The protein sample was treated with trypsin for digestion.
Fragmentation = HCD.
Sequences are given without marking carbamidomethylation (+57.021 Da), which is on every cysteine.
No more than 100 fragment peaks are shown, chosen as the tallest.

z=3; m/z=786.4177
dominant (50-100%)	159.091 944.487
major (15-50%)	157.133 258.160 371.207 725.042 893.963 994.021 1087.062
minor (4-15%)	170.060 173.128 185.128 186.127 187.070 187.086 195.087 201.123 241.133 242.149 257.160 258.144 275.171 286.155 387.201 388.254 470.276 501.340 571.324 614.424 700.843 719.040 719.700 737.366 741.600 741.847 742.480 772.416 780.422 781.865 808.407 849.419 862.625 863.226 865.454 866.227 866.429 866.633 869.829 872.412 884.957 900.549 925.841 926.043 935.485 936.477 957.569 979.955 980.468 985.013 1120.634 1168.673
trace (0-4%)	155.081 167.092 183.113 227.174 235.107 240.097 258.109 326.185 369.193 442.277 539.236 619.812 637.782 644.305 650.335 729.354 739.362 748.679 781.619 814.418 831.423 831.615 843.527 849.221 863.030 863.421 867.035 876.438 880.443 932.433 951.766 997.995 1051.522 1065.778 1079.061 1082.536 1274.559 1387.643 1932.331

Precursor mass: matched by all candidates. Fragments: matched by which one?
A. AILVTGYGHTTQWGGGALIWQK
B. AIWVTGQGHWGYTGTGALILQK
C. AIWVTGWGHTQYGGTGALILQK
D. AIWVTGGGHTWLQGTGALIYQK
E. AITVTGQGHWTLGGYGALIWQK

Answer: C
The matched b and y ions number 3 for A, 18 for B, 23 for C, 10 for D and 6 for E.

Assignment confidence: almost certain
Annotated peaks:
| m/z | ion |
|---|---|
| 157.133 | a2 |
| 159.091 | imm W |
| 167.092 | int(GH-CO) |
| 173.128 | int(VT-CO) |
| 183.113 | int(VT-H2O) |
| 185.128 | b2 |
| 195.087 | int(GH) |
| 201.123 | int(VT) |
| 227.174 | int(LI) |
| 242.149 | int(LQ) |
| 257.160 | y2-H2O |
| 258.144 | y2-NH3 |
| 258.160 | int(WV-CO) |
| 275.171 | y2 |
| 286.155 | int(WV) |
| 369.193 | int(WVT-H2O) |
| 371.207 | b3 |
| 387.201 | int(WVT) |
| 388.254 | y3 |
| 442.277 | a4 |
| 470.276 | b4 |
| 501.340 | y4 |
| 571.324 | b5 |
| 614.424 | y5 |
| 700.843 | b12^2 |
| 725.042 | y20^3 |
| 729.354 | b13^2 |
| 742.480 | y7 |
| 772.416 | y15^2 |
| 814.418 | b7 |
| 843.527 | y8 |
| 865.454 | y16^2 |
| 872.412 | b17^2 |
| 884.957 | y17-H2O^2 |
| 893.963 | y17^2 |
| 900.549 | y9 |
| 935.485 | y18-H2O^2 |
| 944.487 | y18^2 |
| 957.569 | y10 |
| 985.013 | y19-H2O^2 |
| 994.021 | y19^2 |
| 1087.062 | y20^2 |
| 1120.634 | y11 |